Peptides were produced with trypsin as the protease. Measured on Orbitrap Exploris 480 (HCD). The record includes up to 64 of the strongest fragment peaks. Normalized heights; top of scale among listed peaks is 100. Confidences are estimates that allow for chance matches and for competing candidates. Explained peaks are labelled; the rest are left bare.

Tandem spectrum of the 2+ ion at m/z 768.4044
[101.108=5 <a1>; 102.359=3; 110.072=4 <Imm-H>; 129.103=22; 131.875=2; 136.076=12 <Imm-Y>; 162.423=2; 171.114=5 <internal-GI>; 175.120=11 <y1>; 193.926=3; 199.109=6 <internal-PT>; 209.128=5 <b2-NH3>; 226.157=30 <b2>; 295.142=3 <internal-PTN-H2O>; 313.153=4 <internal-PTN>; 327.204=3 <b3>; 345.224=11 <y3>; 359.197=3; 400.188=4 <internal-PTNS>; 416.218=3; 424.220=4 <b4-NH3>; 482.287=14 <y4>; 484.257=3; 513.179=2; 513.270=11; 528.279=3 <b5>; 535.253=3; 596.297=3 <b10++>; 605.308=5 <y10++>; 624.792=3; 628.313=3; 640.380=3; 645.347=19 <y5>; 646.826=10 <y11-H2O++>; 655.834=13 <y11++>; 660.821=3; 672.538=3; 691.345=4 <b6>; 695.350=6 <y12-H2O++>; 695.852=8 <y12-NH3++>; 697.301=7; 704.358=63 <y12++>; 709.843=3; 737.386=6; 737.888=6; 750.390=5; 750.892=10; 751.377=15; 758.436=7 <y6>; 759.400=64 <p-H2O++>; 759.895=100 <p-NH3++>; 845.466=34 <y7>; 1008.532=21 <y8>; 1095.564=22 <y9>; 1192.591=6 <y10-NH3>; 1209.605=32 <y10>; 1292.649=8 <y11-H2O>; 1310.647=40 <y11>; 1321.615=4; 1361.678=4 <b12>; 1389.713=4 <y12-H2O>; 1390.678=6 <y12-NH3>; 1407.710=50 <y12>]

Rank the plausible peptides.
{"KPTNSYSIYHGIR": "very strong, 99%"}